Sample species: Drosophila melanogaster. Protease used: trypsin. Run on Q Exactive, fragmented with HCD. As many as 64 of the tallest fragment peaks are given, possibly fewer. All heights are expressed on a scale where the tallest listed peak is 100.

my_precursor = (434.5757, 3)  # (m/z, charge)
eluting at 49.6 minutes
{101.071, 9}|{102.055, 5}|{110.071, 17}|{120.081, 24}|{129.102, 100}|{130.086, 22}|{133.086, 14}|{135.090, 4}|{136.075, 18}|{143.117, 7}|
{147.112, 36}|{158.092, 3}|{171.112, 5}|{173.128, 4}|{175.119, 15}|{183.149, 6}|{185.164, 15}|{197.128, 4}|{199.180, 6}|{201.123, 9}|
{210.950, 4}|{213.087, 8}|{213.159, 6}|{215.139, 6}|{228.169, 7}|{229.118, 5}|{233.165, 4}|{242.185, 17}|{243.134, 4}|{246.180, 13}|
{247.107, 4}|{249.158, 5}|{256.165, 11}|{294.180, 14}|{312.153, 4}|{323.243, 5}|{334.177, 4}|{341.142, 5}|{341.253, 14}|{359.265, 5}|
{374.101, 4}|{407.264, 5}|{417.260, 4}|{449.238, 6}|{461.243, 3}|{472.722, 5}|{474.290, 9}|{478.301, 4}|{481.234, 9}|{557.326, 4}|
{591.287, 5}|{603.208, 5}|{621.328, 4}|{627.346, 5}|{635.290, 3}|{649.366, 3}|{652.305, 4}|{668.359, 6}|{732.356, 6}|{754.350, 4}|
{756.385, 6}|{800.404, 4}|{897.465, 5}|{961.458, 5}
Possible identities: {"LKVPDQM[+15.9949]DIVK": "99%"}
PTMs: oxidation on M7
Calculated mass: 1300.7061 Da
Precursor error: -0.6 ppm
Backbone bonds with an ion: 7 of 10
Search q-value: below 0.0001
Protein match: Small ribosomal subunit protein eS19A (RpS19a, P39018)
Position in protein: 28-38
Species: Drosophila melanogaster
Order taken from the database: L1-K2, P4-Q6
Annotated peaks: y1 +K at 147.112; y2 +V at 246.180; y3 +I at 359.265; y4 +D at 474.290; y5 +M[+15.9949] at 621.328; y8 +PDQ at 961.458; y8^2 at 481.234; b2 +LK at 242.185; b3 +V at 341.253; y1-H2O at 129.102; y1-NH3 at 130.086; y2-H2O at 228.169; y5-CH4SO at 557.326; y6-NH3 at 732.356; y8-CH4SO at 897.465; y8-CH4SO^2 at 449.238; y8-NH3^2 at 472.722; b3-H2O at 323.243; int(VPD) at 312.153; int(PDQ) at 341.142; int(PDQM[+15.9949]D) at 603.208; Imm-Q at 101.071